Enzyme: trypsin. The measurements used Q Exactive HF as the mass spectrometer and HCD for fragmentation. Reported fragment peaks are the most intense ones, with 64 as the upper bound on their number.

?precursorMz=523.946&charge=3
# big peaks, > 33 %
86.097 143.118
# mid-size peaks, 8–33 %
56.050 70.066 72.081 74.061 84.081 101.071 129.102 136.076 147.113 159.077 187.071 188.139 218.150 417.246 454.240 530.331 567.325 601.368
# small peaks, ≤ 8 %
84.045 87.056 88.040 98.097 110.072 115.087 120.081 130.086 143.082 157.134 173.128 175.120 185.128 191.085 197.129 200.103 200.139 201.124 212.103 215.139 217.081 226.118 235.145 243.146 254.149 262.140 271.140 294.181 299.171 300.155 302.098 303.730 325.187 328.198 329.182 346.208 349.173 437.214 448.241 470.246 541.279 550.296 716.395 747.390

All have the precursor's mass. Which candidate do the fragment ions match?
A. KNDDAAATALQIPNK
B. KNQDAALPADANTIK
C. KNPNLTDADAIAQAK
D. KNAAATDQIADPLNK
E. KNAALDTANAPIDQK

C; KNPNLTDADAIAQAK.

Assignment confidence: firm
Labelled peaks: 147.113 y1; 74.061 y1²⁺; 218.150 y2; 346.208 y3; 417.246 y4; 530.331 y5; 601.368 y6; 716.395 y7; 243.146 b2; 454.240 b4; 567.325 b5; 129.102 y1-H2O; 130.086 y1-NH3; 200.139 y2-H2O; 201.124 y2-NH3; 328.198 y3-H2O; 329.182 y3-NH3; 226.118 b2-NH3; 437.214 b4-NH3; 550.296 b5-NH3; 157.134 internal AI-CO; 159.077 internal DA-CO; 185.128 internal AI; 187.071 internal DA; 197.129 internal LT-H2O; 200.103 internal AQ; 212.103 internal NP; 215.139 internal LT; 217.081 internal TD; 271.140 internal AQA; 300.155 internal DAI; 302.098 internal DAD; 325.187 internal PNL; 70.066 immonium P; 84.045 immonium Q-NH3; 84.081 immonium K-NH3; 86.097 immonium L/I; 87.056 immonium N; 88.040 immonium D; 101.071 immonium Q